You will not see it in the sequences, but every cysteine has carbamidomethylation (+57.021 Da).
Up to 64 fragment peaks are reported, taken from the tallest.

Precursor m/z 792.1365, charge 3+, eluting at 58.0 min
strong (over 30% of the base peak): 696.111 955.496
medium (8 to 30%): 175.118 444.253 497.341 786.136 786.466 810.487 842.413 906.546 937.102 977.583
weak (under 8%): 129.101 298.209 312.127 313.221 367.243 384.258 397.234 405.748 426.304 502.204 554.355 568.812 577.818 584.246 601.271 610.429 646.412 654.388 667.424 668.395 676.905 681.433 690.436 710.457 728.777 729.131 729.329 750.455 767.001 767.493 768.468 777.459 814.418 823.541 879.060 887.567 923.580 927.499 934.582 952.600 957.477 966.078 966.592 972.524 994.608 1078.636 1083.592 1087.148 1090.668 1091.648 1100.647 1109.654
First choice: (+42.01)-MDGRVQLIKALLALPIRPATR
Match confidence: confident, 99%
Also possible: none found
Modifications: acetylation on the N-terminus; Molecular formula: C106H188N32O27S; Calculated monoisotopic mass: 2373.4042 Da; Error: -7.0 ppm; Share of listed intensity explained: 76%; Bonds covered: 14 of 20; Protein: Retrotransposon Gag-like protein 8C (RTL8C, A6ZKI3); Residues: 1-21; Organism: Homo sapiens; Observed mass: 2373.388 Da; Order not fixed by the main ion series: M1-D2, G3-R4, P15-R17, P18-T20
Interpreted peaks: y1 175.118 | y4 444.253 | y7 810.487 | y7^2 405.748 | y8 923.580 | y9 994.608 | y10^2 554.355 | y12^2 646.412 | y13^2 710.457 | y14^2 767.001 | y15^2 823.541 | y16^2 887.567 | y17^2 937.102 | y19^3 696.111 | b4 502.204 | b5 601.271 | b6 729.329 | b7 842.413 | b8 955.496 | b9 1083.592 | b10^2 577.818 | b17^2 966.078 | b20^2 1100.647 | y7-NH3^2 397.234 | y8-NH3 906.546 | y9-NH3 977.583 | y10-NH3 1090.668 | y16-NH3^2 879.060 | b5-NH3 584.246 | b10-H2O^2 568.812 | b20-H2O^2 1091.648 | a7 814.418 | a8 927.499 | precursor-H2O^3 786.136 | precursor-NH3^3 786.466 | internal ALL 298.209 | internal IKA 313.221 | internal PIR 367.243 | internal LIKA 426.304

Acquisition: Origin (species): Homo sapiens. Proteins were cut into peptides with trypsin. The technique used to fragment the peptides was HCD.